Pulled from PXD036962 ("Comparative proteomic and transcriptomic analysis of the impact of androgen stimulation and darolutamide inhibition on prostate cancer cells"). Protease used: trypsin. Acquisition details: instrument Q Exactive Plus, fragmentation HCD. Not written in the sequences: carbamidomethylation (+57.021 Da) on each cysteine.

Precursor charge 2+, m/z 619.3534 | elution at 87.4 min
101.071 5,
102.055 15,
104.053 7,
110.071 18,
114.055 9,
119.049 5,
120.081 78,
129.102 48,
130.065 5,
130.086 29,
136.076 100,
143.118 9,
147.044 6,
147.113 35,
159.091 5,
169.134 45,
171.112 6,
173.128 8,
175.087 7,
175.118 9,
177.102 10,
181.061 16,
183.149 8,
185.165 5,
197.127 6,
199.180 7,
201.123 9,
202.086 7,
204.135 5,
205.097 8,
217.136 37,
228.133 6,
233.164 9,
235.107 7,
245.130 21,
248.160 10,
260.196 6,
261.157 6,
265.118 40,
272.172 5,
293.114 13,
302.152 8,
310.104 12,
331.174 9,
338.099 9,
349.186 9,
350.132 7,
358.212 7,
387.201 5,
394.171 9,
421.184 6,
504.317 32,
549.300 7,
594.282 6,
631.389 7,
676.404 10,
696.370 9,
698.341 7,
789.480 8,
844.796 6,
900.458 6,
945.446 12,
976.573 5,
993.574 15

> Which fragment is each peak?
104.053 → imm. M
120.081 → imm. F
129.102 → y1-H2O
130.086 → y1-NH3
147.113 → y1
217.136 → a2
245.130 → b2
260.196 → y2
302.152 → b3
358.212 → internal PFI
504.317 → y4
676.404 → y6
789.480 → y7
993.574 → y9

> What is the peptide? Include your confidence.
LMGFIATPFIK
How sure: high, 99%

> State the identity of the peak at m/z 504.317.
mz=504.317; ion=y4; description=the last 4 residues (PFIK), charge 1+